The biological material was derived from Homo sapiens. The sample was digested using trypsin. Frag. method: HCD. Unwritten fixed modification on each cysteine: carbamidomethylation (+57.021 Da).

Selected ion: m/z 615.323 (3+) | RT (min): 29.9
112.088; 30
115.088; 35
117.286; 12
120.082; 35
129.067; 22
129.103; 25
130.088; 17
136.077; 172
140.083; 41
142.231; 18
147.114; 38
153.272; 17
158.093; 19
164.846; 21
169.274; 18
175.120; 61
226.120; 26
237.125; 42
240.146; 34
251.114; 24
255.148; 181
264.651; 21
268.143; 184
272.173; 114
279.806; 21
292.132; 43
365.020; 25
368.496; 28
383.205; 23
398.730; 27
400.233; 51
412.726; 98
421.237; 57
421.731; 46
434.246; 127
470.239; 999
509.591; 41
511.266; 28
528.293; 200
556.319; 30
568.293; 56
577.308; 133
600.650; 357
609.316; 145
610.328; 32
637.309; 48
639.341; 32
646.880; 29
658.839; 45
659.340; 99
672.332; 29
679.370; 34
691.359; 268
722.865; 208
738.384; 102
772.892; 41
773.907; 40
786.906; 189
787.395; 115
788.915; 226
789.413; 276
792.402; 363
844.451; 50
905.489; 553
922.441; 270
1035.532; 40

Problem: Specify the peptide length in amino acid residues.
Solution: Number of residues: 15.

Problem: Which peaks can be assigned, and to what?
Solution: {"112.088": "imm(R-NH3)", "136.077": "imm(Y)", "158.093": "y1-NH3", "175.120": "y1", "226.120": "internal-QP", "240.146": "a2", "251.114": "b2-NH3", "255.148": "y2-NH3", "264.651": "y4^2", "268.143": "b2", "272.173": "y2", "292.132": "internal-YQ", "383.205": "y3-NH3", "400.233": "y3", "412.726": "b7^2", "470.239": "b8^2", "511.266": "y4-NH3", "528.293": "y4", "568.293": "b10-H2O^2", "577.308": "b10^2", "609.316": "parent-H2O^3", "658.839": "b11^2", "691.359": "y5", "722.865": "b12^2", "738.384": "y12^2", "786.906": "b13^2", "788.915": "y13^2", "789.413": "y13^2 M+1", "792.402": "y6", "905.489": "y7", "922.441": "b8-NH3", "1035.532": "b9-NH3"}

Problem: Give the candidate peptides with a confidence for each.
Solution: [-17.0265]-QRTGIREDITYQQPR
Estimated confidence: 0.99

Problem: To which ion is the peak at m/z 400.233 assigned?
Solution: m/z 400.233 is identified as y3, representing the last 3 residues (QPR), charge 1+.

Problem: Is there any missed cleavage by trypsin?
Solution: 2 found, after R2 and R6.